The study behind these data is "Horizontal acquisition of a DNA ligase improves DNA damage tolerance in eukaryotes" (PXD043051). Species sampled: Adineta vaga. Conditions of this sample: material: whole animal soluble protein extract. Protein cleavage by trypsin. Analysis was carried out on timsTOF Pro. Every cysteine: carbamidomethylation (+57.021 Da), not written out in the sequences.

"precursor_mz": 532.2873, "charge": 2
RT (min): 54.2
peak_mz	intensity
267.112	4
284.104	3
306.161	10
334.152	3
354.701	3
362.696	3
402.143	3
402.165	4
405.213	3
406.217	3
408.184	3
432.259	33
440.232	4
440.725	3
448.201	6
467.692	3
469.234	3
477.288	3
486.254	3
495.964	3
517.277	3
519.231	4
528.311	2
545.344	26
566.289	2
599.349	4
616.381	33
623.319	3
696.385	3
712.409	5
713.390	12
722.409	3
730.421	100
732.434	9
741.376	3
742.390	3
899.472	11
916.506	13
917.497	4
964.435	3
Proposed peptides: {"FWNAIGSIR": "99%"}
Mods: none; Precursor mass error: -1.0 ppm; Residues the ladder does not order: G6-R9
Identified fragments:
ion	m/z
y7	730.42
y6	616.38
y4	432.26
y5	545.34
y8	916.51
y8-NH3	899.47
a2	306.16
b3	448.20
y7-H2O	712.41
y6-NH3	599.35
y5-NH3	528.31